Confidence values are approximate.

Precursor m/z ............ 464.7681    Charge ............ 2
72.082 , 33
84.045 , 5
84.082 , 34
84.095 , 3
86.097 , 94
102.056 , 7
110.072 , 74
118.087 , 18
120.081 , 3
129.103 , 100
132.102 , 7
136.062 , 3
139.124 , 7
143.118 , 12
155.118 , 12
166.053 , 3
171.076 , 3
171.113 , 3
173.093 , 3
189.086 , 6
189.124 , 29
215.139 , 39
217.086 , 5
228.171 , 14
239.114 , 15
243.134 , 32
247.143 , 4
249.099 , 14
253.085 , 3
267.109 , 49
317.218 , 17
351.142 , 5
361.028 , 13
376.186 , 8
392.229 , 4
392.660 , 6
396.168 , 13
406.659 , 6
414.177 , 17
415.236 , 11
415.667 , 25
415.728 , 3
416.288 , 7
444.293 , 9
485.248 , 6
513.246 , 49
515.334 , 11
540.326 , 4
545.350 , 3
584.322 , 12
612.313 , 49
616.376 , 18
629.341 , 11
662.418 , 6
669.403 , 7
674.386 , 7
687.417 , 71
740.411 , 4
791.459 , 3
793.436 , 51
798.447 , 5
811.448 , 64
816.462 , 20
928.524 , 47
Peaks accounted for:
118.087 → y1
189.124 → y2
317.218 → y3
416.288 → y4
662.418 → y6
267.109 → b2
414.177 → b3
513.246 → b4
612.313 → b5
740.411 → b6
811.448 → b7
171.113 → y2-H2O
249.099 → b2-H2O
396.168 → b3-H2O
793.436 → b7-H2O
239.114 → a2
485.248 → a4
584.322 → a5
928.524 → prec
228.171 → VK internal
247.143 → FV internal
376.186 → EFV internal
72.082 → V immonium
84.045 → E-H2O immonium
84.082 → K-NH3 immonium
102.056 → E immonium
110.072 → H immonium
120.081 → F immonium
Likeliest peptide: HEFVVKAV (firm)
Mods: none | Precursor mass error: +4.1 ppm | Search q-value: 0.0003 | From protein: Leucine-rich repeat serine/threonine-protein kinase 2 (LRRK2, Q5S007) | Location: 292-299 | Precursor neutral mass: 927.522 Da

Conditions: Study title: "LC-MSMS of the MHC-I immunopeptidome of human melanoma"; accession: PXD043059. Taxon: Homo sapiens. Sample details: extract: MHC class I immunoprecipitated peptides. The spectra come from peptides that were not subjected to protease digestion. Mass spectrometer: orbitrap.